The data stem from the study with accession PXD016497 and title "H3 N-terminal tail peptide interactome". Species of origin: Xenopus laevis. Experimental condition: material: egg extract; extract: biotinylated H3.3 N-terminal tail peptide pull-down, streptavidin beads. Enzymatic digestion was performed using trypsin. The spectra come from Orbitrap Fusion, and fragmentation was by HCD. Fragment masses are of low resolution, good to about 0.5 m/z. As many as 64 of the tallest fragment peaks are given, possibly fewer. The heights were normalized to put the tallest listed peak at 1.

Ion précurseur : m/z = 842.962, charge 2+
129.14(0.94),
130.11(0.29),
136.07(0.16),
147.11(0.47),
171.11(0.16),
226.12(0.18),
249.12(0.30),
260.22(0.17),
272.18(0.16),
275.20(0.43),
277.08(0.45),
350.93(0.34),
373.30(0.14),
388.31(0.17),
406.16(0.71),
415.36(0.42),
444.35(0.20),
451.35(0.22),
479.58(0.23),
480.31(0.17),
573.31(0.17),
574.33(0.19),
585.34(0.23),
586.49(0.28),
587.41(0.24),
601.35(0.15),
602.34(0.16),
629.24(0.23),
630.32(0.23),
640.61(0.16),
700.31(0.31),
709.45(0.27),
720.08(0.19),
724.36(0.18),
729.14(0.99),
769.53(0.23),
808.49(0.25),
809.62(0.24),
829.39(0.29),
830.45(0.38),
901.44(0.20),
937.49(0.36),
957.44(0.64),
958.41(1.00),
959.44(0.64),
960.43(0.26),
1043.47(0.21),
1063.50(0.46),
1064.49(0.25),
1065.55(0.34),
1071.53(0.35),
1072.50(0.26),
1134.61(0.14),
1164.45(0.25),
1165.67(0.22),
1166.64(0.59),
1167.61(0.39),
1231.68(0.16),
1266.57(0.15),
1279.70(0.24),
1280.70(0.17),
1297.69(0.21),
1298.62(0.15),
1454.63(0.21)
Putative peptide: FEEITKEVSAYIKK
Conf.: 99%
Runners-up: none close
Mods: none
Formula: C78H125N17O24
Theoretical neutral mass: 1683.9083 Da
Cleavages seen: 13 of 13
Fragment ions: y1 +K at 147.11; y2 +K at 275.20; y3 +I at 388.31; y6 +SAY at 709.45; y7 +V at 808.49; y8 +E at 937.49; y9 +K at 1065.55; y10 +T at 1166.64; y11 +I at 1279.70; y13++ +EE at 769.53; b2 +FE at 277.08; b3 +E at 406.16; b9 at 1063.50; b10 +A at 1134.61; b11 +Y at 1297.69; y1-H2O at 129.14; b5-H2O at 602.34; b8-H2O at 958.41; a2 at 249.12; immonium Y at 136.07; b8-H2O isotope at 959.44; b9 isotope at 1064.49; y10 isotope at 1167.61; y11 isotope at 1280.70; b11 isotope at 1298.62